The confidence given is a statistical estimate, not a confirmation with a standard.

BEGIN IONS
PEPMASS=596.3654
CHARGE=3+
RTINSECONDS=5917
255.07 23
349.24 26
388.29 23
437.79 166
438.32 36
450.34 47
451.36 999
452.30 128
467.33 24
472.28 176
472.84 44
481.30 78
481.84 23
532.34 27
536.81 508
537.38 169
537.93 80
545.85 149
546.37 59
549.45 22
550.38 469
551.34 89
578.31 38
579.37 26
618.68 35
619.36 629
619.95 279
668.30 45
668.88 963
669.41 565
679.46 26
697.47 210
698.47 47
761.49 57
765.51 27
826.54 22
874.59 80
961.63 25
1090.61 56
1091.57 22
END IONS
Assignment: [TMTpro]-TLIELSEFVK[TMTpro]
Chance of being right: 99%
PTMs: a TMTpro tag on the N-terminus and a TMTpro tag on K10 | Calculated mass: 1786.0737 Da | Mass error: +0.4 ppm | Intensity explained: 77% | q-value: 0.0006 | Source protein: Large ribosomal subunit protein bL12 (rplL, A0A291QEC0) | Measured neutral mass: 1786.074 Da | Specificity: one end was not made by the enzyme | Stretches of unproven order: T1-I3
Interpreted peaks:
mz,ion
451.36,y1
668.88,b9²⁺
619.36,b8²⁺
536.81,b7-H2O²⁺
550.38,y2
697.47,y3
472.28,b6-H2O²⁺
437.79,b5²⁺
545.85,b7²⁺
452.30,y1 13C
551.34,y2 13C
874.59,b5
481.30,b6²⁺
761.49,b4
1090.61,b7
698.47,y3 13C
578.31,y7²⁺
532.34,y2-H2O
349.24,y3²⁺
679.46,y3-H2O
961.63,b6
1091.57,b7 13C
826.54,y4

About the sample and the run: Sample organism: Streptomyces formicae. Sample conditions: material: whole-cell biomass; medium: SFM agar; time: 5 days growth. The peptides result from digestion with trypsin. Recorded with CID fragmentation (instrument: Orbitrap Eclipse). Expect fragment mass errors of up to 0.5 m/z.